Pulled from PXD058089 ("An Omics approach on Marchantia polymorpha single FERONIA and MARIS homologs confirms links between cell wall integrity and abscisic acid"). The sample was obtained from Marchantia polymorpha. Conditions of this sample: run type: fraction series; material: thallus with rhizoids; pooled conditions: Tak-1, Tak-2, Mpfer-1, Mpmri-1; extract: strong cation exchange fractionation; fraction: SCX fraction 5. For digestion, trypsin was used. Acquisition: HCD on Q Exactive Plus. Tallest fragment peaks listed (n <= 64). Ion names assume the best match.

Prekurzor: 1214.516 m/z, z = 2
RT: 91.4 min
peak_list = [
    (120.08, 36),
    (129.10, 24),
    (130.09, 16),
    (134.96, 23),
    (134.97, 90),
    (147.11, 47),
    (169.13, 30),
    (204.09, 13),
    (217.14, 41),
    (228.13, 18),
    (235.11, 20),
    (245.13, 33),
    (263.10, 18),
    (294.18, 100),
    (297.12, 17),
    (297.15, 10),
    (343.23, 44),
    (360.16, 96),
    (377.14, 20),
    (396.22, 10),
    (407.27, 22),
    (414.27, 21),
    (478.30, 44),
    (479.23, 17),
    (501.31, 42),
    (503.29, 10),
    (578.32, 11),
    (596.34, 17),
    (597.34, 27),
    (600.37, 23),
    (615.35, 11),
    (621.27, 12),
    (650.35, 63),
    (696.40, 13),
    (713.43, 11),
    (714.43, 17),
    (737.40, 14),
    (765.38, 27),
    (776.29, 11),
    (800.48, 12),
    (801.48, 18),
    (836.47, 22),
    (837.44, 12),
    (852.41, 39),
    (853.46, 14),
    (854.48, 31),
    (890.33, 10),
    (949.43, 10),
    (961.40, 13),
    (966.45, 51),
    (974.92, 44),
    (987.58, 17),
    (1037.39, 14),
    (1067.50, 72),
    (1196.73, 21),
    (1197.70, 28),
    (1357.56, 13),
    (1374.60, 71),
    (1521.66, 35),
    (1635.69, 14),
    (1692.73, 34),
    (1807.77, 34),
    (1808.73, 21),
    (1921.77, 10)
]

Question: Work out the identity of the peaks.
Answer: y1 +K (147.11), y2 +F (294.18), y3 +I (407.27), y4 +A (478.30), y6 +GD (650.35), y7 +D (765.38), y8 +S (852.41), y9 +N (966.45), y10 +T (1067.50), y12 +C(+57.02)F (1374.60), y13 +F (1521.66), y14 +N (1635.69), y15 +G (1692.73), y16 +N(+0.98) (1807.77), y17^2 +N (961.40), b2 +LM (245.13), b3 +D (360.16), b5 +FN (621.27), y1-H2O (129.10), y1-NH3 (130.09), y9-NH3 (949.43), y12-NH3 (1357.56), b7-NH3 (776.29), b8-NH3 (890.33), b9-NH3 (1037.39), a2 (217.14), internal DF-CO (235.11), internal DF (263.10), internal DFN (377.14), imm F (120.08)

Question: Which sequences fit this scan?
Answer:
1. LMDFNN(+0.98)GNFC(+57.02)FTNSDGDAIFK (probable, 95%)